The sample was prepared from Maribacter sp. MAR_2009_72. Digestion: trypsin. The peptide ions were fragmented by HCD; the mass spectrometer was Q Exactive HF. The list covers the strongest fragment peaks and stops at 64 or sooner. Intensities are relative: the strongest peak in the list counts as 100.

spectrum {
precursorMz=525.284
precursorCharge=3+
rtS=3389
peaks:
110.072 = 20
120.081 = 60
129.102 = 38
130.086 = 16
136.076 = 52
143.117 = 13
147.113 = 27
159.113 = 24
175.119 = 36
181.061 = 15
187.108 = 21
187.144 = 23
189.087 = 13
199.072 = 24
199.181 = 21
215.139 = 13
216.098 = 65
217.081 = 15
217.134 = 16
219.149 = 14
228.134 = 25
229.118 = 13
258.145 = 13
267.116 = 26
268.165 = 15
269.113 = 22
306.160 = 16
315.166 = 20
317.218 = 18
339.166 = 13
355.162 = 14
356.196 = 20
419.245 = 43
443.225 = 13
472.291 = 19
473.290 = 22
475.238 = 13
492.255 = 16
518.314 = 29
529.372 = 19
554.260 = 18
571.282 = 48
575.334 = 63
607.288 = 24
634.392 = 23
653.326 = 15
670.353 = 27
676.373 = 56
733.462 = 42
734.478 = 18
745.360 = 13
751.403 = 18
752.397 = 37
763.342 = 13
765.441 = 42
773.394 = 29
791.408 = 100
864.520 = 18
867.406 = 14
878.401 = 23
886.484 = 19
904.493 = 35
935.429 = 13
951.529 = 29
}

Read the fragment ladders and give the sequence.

The neutral mass is 1572.830 Da for the 3+ precursor at m/z 525.284.

Stepping through the y ions from the C-terminus, beginning from water plus a proton (19.018):
y1 175.119: +156.101 = R
y2 306.160: +131.041 = M
y3 419.245: +113.085 = L/I
y4 518.314: +99.069 = V
y5 575.334: +57.020 = G
y7 791.408: +216.074 = a gap that fits C + L/I, or D + T, or E + S (order open)
y8 904.493: +113.085 = L/I
MH+ - last y ion: 669.34 = a stretch of undetermined residues

b series, N-terminal end first, starting from the mass of a proton (1.007):
b2 216.098: +215.091 = a gap that fits N + T, or Q + S (order open)
b3 315.166: +99.068 = V
b4 443.225: +128.059 = Q
b5 571.282: +128.057 = Q
b6 670.353: +99.071 = V

Reading, N- to C-terminus: [215.091]VQQVL[216.074]GVLMR (unresolved stretches are given as masses). I and L are not distinguished.

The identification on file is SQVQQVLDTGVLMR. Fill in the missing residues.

The gap of 215.091 is SQ, calculated 215.091.
The gap of 216.074 is DT, calculated 216.075.
Total: 1572.829 Da calculated, 1572.830 Da from the precursor.

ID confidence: near certain, 99%
Peak assignments: [(791.408, "y7"), (216.098, "b2"), (575.334, "y5"), (571.282, "b5"), (419.245, "y3"), (175.119, "y1"), (904.493, "y8"), (773.394, "y7-H2O"), (518.314, "y4"), (670.353, "b6"), (199.072, "b2-NH3"), (315.166, "b3"), (356.196, "internal QVQ"), (886.484, "y8-H2O"), (554.260, "b5-NH3"), (306.160, "y2"), (653.326, "b6-NH3"), (443.225, "b4"), (258.145, "internal TGV")]